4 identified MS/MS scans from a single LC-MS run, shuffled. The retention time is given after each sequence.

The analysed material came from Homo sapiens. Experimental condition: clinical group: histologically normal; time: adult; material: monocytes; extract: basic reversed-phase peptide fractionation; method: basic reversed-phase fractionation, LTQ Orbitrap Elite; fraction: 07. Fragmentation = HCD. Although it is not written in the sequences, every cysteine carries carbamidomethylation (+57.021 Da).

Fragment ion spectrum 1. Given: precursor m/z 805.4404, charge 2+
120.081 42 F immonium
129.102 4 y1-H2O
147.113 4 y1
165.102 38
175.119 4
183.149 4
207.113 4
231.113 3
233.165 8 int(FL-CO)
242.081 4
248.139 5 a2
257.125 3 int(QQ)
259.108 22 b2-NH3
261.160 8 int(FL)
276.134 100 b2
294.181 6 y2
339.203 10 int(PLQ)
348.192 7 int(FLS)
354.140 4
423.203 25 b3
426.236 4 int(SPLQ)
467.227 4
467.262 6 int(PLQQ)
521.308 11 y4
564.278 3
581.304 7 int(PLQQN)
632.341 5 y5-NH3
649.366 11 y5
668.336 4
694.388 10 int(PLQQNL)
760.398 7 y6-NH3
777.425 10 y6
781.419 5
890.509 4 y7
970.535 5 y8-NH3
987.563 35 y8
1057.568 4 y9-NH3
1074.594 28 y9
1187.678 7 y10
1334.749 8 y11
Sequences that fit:
1. FQFLSPLQQNLFK | very high
Retention time: 69.3 min

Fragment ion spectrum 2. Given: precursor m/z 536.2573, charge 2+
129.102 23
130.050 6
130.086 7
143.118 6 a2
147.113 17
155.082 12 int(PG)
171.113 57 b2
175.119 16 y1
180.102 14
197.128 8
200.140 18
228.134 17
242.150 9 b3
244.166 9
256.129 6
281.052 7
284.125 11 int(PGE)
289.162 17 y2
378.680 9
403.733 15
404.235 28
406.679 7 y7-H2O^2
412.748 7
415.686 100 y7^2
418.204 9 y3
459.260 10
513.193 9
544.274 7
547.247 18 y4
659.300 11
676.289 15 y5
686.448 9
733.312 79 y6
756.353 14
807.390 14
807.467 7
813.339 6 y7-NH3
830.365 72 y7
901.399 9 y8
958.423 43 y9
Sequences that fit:
1. IGAPGEQ(deam)ENR | very high
Retention time: 13.1 min

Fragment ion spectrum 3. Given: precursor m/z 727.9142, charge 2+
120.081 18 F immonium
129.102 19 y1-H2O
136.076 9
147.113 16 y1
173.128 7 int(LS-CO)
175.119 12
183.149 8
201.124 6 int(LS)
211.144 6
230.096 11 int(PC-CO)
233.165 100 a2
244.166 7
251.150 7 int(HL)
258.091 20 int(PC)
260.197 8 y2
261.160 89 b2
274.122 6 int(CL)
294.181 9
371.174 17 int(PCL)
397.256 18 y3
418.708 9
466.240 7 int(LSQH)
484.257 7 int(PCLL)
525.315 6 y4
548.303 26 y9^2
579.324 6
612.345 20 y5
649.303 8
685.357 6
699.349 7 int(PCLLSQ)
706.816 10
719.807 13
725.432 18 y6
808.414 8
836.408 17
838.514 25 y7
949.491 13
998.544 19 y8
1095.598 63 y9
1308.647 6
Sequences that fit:
1. FLVPCLLSQHLK | very high
Retention time: 57.2 min

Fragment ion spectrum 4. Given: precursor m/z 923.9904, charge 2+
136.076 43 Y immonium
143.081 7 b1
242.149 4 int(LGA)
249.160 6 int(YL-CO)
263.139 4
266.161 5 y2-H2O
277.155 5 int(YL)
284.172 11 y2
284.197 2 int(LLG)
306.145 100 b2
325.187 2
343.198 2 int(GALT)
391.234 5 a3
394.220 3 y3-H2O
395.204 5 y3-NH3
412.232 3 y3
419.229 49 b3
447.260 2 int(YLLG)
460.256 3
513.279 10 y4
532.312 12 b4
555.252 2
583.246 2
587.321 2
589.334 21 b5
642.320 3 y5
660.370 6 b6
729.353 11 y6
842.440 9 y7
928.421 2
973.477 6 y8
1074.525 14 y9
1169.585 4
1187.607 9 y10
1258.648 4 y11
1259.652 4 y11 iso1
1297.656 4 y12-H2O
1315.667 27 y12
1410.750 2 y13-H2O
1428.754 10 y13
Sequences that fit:
1. (carb)-VYLLGALTMLSETQHK | very high
Retention time: 84.8 min